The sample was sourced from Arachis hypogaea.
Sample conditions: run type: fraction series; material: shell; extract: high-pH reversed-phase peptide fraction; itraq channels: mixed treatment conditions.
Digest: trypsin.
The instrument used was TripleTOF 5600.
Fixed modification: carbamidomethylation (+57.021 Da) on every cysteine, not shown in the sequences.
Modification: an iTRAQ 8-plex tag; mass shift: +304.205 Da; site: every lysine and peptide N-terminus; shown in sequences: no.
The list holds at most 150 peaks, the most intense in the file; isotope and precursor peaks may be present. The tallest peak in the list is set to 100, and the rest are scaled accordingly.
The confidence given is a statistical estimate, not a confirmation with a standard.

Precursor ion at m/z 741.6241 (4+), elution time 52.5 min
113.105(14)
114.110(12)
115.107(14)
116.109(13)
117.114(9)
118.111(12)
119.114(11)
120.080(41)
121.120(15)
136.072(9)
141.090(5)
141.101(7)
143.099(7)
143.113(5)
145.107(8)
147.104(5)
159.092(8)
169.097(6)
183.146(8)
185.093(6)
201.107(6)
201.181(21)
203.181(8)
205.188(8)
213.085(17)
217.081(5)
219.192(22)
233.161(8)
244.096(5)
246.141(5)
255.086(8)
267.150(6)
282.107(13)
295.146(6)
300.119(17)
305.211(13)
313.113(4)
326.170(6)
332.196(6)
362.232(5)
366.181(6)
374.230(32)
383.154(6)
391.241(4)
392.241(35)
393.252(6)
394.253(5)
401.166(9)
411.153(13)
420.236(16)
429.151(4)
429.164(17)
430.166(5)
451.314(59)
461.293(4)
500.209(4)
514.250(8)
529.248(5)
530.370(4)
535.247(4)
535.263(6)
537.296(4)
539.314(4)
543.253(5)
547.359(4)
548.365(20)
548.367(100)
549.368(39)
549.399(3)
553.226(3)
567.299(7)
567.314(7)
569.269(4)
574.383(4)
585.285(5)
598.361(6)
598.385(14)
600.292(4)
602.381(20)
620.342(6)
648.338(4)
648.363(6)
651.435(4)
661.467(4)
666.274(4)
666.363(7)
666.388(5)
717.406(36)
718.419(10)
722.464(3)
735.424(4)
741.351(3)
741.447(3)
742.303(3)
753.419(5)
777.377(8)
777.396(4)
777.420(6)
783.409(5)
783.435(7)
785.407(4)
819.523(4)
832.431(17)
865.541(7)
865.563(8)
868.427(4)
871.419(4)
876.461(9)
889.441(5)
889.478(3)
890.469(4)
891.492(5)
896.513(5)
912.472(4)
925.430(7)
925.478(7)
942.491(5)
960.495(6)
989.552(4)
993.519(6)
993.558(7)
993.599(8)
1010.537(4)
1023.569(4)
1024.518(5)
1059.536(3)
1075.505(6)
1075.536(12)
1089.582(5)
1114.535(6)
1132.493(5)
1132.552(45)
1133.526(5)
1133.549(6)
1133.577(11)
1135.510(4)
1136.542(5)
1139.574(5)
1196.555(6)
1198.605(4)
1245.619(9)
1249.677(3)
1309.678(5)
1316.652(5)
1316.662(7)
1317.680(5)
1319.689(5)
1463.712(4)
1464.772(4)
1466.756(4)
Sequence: DFVSN[Deamidated]GVDGIWNDMNEPAVFK (strong); alternatively DFVSNGVDGIWNDMNEPAVFK as its M+1 isotope (very weak)
Either deamidation, or the instrument picked a heavier isotope.
Chemical formula: C119[13C]14H199N31[15N]2O41S
Monoisotopic mass: 2962.4632 Da
Precursor mass error: +1.4 ppm
Intensity explained: 23%
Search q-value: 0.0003
Source protein: DUF5110 domain-containing protein (Ahy_Scaffold1g107315, A0A444WVB5)
Position in protein: 380-400
Order taken from the database: G6-V7, W11-D13, M14-E16, P17-V19
Ion assignments for the leading candidate: 451.314 y1, 392.241 a1, 420.236 b1, 121.120 reporter, 115.107 reporter, 598.385 y2, 113.105 reporter, 305.211 intact tag, 116.109 reporter, 118.111 reporter, 114.110 reporter, 119.114 reporter, 117.114 reporter, 159.092 imm(W), 567.314 b2, 865.541 y5, 648.363 b3-H2O, 620.342 y8++, 1196.555 b9, 753.419 b4, 666.388 b3, 1024.518 b7, 1309.678 b10, 1139.574 b8, 539.314 a2, 868.427 b5